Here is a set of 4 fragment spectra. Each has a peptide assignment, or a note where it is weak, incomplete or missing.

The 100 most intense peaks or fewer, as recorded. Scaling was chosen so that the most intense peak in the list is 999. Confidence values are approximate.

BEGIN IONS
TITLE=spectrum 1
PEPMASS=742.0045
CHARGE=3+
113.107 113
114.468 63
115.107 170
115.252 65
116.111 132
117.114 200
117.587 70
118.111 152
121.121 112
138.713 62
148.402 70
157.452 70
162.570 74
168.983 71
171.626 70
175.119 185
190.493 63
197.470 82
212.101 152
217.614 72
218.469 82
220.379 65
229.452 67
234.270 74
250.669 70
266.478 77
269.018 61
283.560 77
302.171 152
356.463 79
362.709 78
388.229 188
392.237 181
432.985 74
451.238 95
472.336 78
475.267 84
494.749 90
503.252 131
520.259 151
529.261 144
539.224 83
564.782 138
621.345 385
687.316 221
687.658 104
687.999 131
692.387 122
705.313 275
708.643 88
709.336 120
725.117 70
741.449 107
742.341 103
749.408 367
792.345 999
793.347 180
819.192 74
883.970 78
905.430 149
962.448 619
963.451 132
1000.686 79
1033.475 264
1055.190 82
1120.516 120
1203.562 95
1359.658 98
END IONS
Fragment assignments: 792.35 (y7) | 962.45 (y9) | 621.35 (b3) | 749.41 (b4) | 705.31 (y6) | 1033.48 (y10) | 117.11 (tag reporter) | 388.23 (y3) | 175.12 (y1) | 392.24 (b1) | 793.35 (y7 13C) | 115.11 (tag reporter) | 118.11 (tag reporter) | 905.43 (y8) | 116.11 (tag reporter) | 963.45 (y9 13C) | 503.25 (y4) | 709.34 (parent-H3PO4^3) | 1120.52 (y11) | 113.11 (tag reporter) | 121.12 (tag reporter)
Top candidate: [+304.2054]-STQQTS[+79.9663]SSAGISSDDVNR, toss-up, 45% or [+304.2054]-STQQTSS[+79.9663]SAGISSDDVNR, long shot, 30% or [+304.2054]-STQQT[+79.9663]SSSAGISSDDVNR, long shot, 20%
The fragments leave the site open.
From protein: Uncharacterized protein (PHATRDRAFT_48568, B7G7Q0)

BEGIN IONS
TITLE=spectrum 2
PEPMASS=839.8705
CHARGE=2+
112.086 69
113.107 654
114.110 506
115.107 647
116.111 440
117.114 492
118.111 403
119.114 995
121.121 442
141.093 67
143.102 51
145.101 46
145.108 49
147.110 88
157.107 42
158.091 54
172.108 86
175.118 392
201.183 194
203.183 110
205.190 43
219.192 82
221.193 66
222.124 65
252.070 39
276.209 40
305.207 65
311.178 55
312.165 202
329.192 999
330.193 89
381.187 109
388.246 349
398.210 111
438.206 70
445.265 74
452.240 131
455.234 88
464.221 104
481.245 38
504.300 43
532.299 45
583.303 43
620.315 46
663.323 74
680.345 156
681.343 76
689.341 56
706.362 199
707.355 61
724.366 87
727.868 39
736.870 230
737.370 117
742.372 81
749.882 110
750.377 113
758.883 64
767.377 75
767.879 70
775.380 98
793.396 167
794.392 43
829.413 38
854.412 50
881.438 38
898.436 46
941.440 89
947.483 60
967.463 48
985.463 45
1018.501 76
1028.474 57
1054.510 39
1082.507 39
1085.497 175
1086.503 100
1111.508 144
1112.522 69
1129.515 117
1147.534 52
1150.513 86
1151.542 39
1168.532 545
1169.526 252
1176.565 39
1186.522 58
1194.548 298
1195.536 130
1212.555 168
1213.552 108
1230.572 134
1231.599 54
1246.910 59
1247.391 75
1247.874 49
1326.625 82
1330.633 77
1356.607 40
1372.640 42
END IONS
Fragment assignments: 329.19 (y3) | 119.11 (tag reporter) | 113.11 (tag reporter) | 115.11 (tag reporter) | 114.11 (tag reporter) | 117.11 (tag reporter) | 121.12 (tag reporter) | 116.11 (tag reporter) | 118.11 (tag reporter) | 175.12 (y1) | 312.17 (y3-NH3) | 706.36 (b5-CH4SO) | 793.40 (b6-CH4SO) | 452.24 (b1) | 1129.52 (y13-H3PO4) | 398.21 (y4-H3PO4) | 330.19 (y3 13C) | 724.37 (y8-H3PO4) | 1018.50 (b9-CH4SO) | 112.09 (immonium R-NH3) | 158.09 (y1-NH3) | 898.44 (y10-H3PO4) | 532.30 (b3-CH4SO) | 985.46 (y11-H3PO4) | 794.39 (b6-CH4SO 13C) | 157.11 (y1-H2O) | 1054.51 (a9) | 1082.51 (b9)
Top candidate: [+304.2054]-M[+15.9949]GSSSSPGATS[+79.9663]PGR, very likely, 90%
Bonds covered: 4 of 13
From protein: Uncharacterized protein (PHATRDRAFT_47373, B7G350)

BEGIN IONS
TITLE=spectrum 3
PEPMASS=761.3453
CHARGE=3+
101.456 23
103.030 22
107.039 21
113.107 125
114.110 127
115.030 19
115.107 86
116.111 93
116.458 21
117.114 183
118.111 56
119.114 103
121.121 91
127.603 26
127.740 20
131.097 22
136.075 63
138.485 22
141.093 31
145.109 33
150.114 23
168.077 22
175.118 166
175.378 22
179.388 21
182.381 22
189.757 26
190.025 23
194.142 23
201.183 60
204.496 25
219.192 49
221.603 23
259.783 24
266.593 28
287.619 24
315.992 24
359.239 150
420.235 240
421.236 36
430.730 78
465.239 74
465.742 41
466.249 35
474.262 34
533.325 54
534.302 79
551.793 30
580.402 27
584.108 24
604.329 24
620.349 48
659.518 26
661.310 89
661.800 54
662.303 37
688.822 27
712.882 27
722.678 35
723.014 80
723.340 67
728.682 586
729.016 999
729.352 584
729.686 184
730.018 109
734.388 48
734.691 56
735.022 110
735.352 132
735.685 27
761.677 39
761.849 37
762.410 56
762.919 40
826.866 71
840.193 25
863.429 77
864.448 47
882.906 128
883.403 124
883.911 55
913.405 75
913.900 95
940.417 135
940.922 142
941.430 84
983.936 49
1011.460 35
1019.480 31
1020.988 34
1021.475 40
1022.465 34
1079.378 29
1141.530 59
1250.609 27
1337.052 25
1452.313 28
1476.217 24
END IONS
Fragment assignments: 729.02 (parent-H3PO4^3 13C) | 728.68 (parent-H3PO4^3) | 729.35 (parent-H3PO4^3 13C2) | 420.24 (b1) | 729.69 (parent-H3PO4^3 13C3) | 117.11 (tag reporter) | 175.12 (y1) | 359.24 (y3) | 882.91 (y16-H3PO4^2) | 114.11 (tag reporter) | 113.11 (tag reporter) | 883.40 (y16-H3PO4^2 13C) | 119.11 (tag reporter) | 913.90 (b14-H3PO4^2 13C) | 116.11 (tag reporter) | 121.12 (tag reporter) | 661.31 (y12-H3PO4^2) | 115.11 (tag reporter) | 430.73 (y7^2) | 863.43 (b5) | 913.41 (b14-H3PO4^2) | 465.24 (y8-H3PO4^2) | 136.08 (immonium Y) | 118.11 (tag reporter) | 883.91 (y16-H3PO4^2 13C2) | 533.33 (b2) | 620.35 (b3) | 734.39 (b4) | 465.74 (y8-H3PO4^2 13C) | 421.24 (b1 13C) | 474.26 (y4)
Top candidate: [+304.2054]-DISNEYGGDS[+79.9663]TREDLAR, very likely, 85% or [+304.2054]-DISNEYGGDST[+79.9663]REDLAR, long shot, 10%
The fragments leave the site open.
Bonds covered: 9 of 16
From protein: Uncharacterized protein (PTTT1_LOCUS32858, A0A8J9TGD3)

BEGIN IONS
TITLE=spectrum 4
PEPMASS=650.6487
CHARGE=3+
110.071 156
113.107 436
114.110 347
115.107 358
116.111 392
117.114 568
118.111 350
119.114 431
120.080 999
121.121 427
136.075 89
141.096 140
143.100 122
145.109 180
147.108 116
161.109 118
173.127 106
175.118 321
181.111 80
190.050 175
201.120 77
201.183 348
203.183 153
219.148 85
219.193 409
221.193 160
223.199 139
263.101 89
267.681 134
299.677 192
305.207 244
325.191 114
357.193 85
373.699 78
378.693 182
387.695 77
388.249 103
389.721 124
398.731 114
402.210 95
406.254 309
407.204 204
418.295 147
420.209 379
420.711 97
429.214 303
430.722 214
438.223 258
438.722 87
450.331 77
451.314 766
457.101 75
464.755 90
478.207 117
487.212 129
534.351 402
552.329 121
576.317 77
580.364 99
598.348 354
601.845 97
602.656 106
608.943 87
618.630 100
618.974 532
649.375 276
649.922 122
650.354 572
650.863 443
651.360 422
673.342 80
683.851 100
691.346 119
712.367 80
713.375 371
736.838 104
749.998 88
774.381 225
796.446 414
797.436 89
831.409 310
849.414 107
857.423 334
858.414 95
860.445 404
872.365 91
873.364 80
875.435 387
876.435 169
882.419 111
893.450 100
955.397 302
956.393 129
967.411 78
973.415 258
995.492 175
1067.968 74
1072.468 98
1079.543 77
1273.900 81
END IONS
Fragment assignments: 451.31 (y1) | 117.11 (tag reporter) | 113.11 (tag reporter) | 119.11 (tag reporter) | 121.12 (tag reporter) | 796.45 (y4-CH4SO) | 860.45 (y4) | 534.35 (y2-CH4SO) | 116.11 (tag reporter) | 713.38 (y3) | 115.11 (tag reporter) | 598.35 (y2) | 118.11 (tag reporter) | 114.11 (tag reporter) | 406.25 (b1) | 649.38 (y3-CH4SO) | 973.42 (b6-H2O) | 305.21 (tag ion) | 430.72 (y4^2) | 299.68 (y2^2) | 267.68 (y2-CH4SO^2) | 691.35 (b4-H3PO4) | 325.19 (y3-CH4SO^2) | 893.45 (b6-H3PO4) | 1072.47 (b7-H2O) | 872.37 (b5-H2O) | 357.19 (y3^2) | 673.34 (y9-H3PO4^2) | 873.36 (b5-H2O 13C) | 576.32 (b3-H3PO4)
Top candidate: [+304.2054]-TTS[+79.9663]DTTVFDM[+15.9949]K[+304.2054], likely, 75% or [+304.2054]-TT[+79.9663]SDTTVFDM[+15.9949]K[+304.2054], long shot, 20%
The fragments leave the site open.
From protein: Uncharacterized protein (PHATRDRAFT_49053, B7G9C2)

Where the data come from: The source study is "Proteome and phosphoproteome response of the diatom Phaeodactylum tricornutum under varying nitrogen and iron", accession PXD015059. The sample derives from Phaeodactylum tricornutum. Conditions of this sample: material: cells. Protein digestion was performed with trypsin. Mass spectrometer: LTQ Orbitrap Velos.